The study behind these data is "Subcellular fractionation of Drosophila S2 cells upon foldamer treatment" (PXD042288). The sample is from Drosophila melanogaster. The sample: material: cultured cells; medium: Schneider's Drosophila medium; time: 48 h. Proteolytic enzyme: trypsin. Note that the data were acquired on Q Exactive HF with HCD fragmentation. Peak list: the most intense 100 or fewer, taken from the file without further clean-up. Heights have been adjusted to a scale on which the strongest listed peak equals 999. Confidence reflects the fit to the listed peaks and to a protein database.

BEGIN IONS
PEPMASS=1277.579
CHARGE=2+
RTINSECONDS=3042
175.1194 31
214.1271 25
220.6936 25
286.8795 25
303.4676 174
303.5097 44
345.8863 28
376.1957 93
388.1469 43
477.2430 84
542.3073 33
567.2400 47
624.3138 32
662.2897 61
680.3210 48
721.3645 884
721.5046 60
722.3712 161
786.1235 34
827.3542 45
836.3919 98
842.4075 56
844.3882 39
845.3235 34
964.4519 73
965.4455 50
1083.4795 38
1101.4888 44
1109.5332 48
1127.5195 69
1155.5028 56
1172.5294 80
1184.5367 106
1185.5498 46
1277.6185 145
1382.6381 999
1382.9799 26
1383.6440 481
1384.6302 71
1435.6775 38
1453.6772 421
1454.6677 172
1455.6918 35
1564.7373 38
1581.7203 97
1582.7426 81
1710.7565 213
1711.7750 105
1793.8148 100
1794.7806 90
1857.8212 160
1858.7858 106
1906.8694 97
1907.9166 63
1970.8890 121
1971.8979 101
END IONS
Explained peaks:
175.1194 y1
376.1957 y4
388.1469 b4
477.2430 y5
567.2400 b6-NH3
624.3138 y6
680.3210 b7-NH3
721.3645 y7
722.3712 y7 isotope
827.3542 b8-NH3
836.3919 y8
844.3882 b8
964.4519 y9
1083.4795 b10-H2O
1101.4888 b10
1127.5195 y10
1155.5028 b11-NH3
1172.5294 b11
1184.5367 y11
1185.5498 y11 isotope
1382.6381 y13
1383.6440 y13 isotope
1435.6775 y14-H2O
1453.6772 y14
1581.7203 y15
1793.8148 y17-CH4SO
1857.8212 y17
1970.8890 y18
1971.8979 y18 isotope
Proposed peptides:
- NSEGPVLM(+15.99)EQAPTGYQDPFTGGSR (very high)
Molecular formula: C108H164N30O40S
Calculated mass: 2553.1442 Da
Share of listed intensity explained: 71%
Bonds covered: 16 of 23
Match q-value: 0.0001
Species: Drosophila melanogaster
Precursor neutral mass: 2553.143 Da
Order not fixed by the main ion series: N1-G4, P5-V6, P12-T13, G21-S23